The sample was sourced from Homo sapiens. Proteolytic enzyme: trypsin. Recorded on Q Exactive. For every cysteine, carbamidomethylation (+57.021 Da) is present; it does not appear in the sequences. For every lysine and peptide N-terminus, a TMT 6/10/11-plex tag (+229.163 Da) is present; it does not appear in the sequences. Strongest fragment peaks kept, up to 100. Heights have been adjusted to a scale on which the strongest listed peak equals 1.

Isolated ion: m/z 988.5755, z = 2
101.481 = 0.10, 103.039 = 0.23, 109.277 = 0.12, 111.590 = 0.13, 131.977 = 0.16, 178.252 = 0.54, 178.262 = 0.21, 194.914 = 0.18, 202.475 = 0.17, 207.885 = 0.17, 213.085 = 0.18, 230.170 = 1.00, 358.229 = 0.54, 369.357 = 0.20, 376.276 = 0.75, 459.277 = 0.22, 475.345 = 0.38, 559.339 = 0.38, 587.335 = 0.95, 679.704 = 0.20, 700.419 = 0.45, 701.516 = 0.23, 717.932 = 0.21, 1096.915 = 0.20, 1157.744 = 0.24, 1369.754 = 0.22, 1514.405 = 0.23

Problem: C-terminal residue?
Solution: K, that is, lysine.

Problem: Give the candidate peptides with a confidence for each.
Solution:
1. QTQIPDYAELIVK - 0.99

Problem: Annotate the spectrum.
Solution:
int(PD): 213.09
tag ion: 230.17
b1: 358.23
y1: 376.28
b2: 459.28
y2: 475.35
a3: 559.34
b3: 587.34
b4: 700.42
y4: 701.52

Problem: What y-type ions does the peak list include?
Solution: y1, y2 and y4.

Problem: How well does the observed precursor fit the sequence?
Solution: That is an error of -1.6 ppm, since the calculated m/z is 988.5771.